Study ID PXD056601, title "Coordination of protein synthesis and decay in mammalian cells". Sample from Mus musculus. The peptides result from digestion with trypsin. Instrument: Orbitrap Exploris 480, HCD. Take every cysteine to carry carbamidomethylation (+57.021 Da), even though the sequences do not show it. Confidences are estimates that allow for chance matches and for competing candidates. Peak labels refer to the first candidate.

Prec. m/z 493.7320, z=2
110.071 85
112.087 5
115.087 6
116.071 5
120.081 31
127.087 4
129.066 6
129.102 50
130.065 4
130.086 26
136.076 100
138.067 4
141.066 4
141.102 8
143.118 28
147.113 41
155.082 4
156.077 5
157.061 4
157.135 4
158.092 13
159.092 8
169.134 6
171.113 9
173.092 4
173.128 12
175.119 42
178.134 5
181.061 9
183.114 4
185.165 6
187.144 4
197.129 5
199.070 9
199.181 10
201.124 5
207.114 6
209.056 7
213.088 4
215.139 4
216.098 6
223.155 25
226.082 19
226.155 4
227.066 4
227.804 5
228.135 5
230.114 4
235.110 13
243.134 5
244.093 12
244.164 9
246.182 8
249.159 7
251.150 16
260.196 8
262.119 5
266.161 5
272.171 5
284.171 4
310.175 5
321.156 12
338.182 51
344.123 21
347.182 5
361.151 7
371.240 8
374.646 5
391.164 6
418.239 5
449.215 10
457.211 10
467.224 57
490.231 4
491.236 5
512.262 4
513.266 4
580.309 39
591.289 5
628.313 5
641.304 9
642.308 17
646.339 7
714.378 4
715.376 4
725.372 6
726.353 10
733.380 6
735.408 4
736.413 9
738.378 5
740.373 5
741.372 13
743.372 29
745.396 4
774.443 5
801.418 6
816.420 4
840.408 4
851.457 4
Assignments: 175.119 (y1 +R), 338.182 (y2 +Y), 467.224 (y3 +E), 580.309 (y4 +L), 743.372 (y5 +Y), 244.093 (b2 +EN), 158.092 (y1-NH3), 321.156 (y2-NH3), 449.215 (y3-H2O), 726.353 (y5-NH3), 226.082 (b2-H2O), 227.066 (b2-NH3), 216.098 (a2), 112.087 (imm(R-NH3)), 136.076 (imm(Y))
Sequence: ENYLEYR, probability 99%
Mods: none | Chemical formula: C44H63N11O15 | Mass error: -1.1 ppm | Share of listed intensity explained: 34% | Bond coverage: 5 of 6
Looks chimeric with: HINFEVVK (2+, m/z 493.28): 147.113 (y1), 246.182 (y2), 251.150 (b2), 512.262 (b4), 641.304 (b5), 735.408 (y6), 740.373 (b6)